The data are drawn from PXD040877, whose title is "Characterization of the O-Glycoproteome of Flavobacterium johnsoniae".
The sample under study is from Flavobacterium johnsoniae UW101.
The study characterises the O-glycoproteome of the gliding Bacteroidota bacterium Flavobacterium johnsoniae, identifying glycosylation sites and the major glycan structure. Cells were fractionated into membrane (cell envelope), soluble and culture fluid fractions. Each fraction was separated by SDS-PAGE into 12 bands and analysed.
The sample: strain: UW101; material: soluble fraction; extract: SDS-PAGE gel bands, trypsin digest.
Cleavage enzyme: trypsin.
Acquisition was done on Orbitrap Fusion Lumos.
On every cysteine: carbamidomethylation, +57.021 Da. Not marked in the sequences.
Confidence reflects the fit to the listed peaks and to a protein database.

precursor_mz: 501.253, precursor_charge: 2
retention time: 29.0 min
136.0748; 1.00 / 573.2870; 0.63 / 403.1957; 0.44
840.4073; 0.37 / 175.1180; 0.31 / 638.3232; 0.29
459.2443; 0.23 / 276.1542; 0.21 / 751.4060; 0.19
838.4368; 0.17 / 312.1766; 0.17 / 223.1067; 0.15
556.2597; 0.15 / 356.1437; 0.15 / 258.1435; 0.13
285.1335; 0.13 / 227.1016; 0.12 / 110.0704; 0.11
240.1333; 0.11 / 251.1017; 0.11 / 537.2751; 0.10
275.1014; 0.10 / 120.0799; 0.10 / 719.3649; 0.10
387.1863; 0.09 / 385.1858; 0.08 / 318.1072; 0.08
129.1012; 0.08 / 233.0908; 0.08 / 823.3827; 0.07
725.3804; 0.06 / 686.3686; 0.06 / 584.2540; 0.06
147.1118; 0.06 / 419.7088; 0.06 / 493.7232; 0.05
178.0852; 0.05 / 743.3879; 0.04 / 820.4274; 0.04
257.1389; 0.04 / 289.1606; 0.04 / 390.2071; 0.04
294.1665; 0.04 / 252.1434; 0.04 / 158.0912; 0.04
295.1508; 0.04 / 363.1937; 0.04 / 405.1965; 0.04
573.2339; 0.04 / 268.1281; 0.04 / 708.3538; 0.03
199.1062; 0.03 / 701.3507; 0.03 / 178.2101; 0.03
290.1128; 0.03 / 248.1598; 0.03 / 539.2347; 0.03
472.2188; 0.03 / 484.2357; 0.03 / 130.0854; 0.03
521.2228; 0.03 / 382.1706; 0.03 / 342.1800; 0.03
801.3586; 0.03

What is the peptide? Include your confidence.
YSLTFQSR, probability 99%

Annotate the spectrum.
F immonium at 120.0799 | Y immonium at 136.0748 | y1-17 at 158.0912 | y1 at 175.1180 | a2 at 223.1067 | b2-18 at 233.0908 | b2 at 251.1017 | y3 at 390.2071 | y4 at 537.2751 | y5 at 638.3232 | y6 at 751.4060 | y7-18 at 820.4274 | y7 at 838.4368

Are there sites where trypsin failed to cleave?
No, none.